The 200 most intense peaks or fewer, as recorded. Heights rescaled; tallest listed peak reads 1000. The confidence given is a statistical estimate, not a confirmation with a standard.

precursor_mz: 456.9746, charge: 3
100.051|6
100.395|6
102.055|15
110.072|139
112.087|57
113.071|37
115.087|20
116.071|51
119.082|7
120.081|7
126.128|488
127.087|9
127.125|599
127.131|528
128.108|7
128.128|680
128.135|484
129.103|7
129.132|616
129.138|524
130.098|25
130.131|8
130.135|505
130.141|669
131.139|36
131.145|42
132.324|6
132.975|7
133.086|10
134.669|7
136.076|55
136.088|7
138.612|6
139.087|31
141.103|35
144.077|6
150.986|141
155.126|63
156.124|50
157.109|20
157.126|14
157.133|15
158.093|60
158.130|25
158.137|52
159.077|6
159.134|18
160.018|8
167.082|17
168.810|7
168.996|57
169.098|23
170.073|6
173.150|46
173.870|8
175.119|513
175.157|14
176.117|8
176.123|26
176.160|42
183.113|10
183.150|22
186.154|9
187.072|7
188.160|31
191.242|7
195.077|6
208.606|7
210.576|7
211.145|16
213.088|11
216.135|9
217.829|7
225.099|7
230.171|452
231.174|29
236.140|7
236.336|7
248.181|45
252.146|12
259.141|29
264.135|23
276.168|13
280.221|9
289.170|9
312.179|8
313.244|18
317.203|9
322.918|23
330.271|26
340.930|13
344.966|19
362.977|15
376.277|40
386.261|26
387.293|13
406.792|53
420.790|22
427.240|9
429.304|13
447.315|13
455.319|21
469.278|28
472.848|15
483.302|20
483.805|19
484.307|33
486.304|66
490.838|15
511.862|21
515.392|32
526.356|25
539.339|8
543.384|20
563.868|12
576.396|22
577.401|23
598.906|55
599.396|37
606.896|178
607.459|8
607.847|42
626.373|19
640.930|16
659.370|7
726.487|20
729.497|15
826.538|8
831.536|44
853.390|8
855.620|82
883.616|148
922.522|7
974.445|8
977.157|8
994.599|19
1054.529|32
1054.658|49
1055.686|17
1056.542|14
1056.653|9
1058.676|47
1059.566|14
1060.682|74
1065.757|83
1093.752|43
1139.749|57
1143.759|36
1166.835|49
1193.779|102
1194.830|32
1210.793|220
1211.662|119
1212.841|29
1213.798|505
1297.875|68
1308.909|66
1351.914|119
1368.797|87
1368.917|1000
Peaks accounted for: Imm-R-NH3 = 112.087 | reporter = 126.128 | reporter = 127.125 | reporter = 127.131 | reporter = 128.128 | reporter = 128.135 | reporter = 129.132 | reporter = 129.138 | reporter = 130.131 | reporter = 130.135 | reporter = 130.141 | reporter = 131.139 | reporter = 131.145 | a2 = 141.103 | y1-H2O = 157.109 | y1-NH3 = 158.093 | b2 = 169.098 | y1 = 175.119 | y1 iso1 = 176.123 | tag ion = 230.171 | tag ion iso1 = 231.174 | y2-NH3 = 259.141 | y2 = 276.168 | y4-NH3 = 469.278 | y4 = 486.304 | b5 2+ = 490.838 | b3 = 526.356 | y7-NH3 2+ = 640.930 | y5-NH3 = 826.538 | a4 = 855.620 | b4 = 883.616 | a6 = 1065.757 | b6 = 1093.752 | y7 = 1297.875 | precursor = 1368.917
Proposed sequence: APK[TMT6plex]K[TMT6plex]PLTR
Estimated confidence: 99%
Next best: none found
PTMs: a TMT 6/10/11-plex tag on K3 and a TMT 6/10/11-plex tag on K4
Calculated mass: 1367.9018 Da
Explained intensity: 66%

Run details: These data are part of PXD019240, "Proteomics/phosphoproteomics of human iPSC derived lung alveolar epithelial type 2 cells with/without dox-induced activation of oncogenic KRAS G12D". Sample organism: Homo sapiens. Recorded for this sample: strain: iPSC line with NKX2-1 GFP and SFTPC tdTomato reporters; material: iPSC-derived alveolar epithelial type 2 cells; genotype: doxycycline-inducible KRAS G12D in AAVS1; extract: whole proteome; tmt mix: doxycycline vs vehicle. The digesting enzyme was trypsin. Data acquired on Q Exactive HF-X. Multiply charged fragments may be listed at their singly charged m/z, since the data were charge-deconvoluted.